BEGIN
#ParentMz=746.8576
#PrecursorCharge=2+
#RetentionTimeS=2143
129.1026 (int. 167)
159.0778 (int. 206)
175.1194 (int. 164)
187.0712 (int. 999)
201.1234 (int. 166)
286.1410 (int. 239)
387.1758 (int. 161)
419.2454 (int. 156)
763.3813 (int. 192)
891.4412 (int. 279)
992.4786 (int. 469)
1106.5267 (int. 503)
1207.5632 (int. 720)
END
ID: DAVTNTQQTDMLR [very high]
Modified residues: none | Elemental formula: C59H101N19O24S | Calculated mass: 1491.6988 Da | Bond coverage: 8 of 12 | Measured neutral mass: 1491.701 Da | Order not fixed by the main ion series: D1-A2, Q8-D10, M11-L12
Explained peaks: b2 = 187.0712, y10 = 1207.5632, y9 = 1106.5267, y8 = 992.4786, y7 = 891.4412, b3 = 286.1410, a2 = 159.0778, y6 = 763.3813, int. VT = 201.1234, y1 = 175.1194, y3 = 419.2454

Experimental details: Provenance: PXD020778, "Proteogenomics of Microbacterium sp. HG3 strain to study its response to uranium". Sample: Microbacterium sp. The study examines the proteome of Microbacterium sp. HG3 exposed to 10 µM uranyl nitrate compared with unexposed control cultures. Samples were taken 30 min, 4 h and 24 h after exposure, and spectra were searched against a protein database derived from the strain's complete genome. Recorded for this sample: strain: HG3. The digest was prepared with trypsin. The peptides were measured on Q Exactive HF.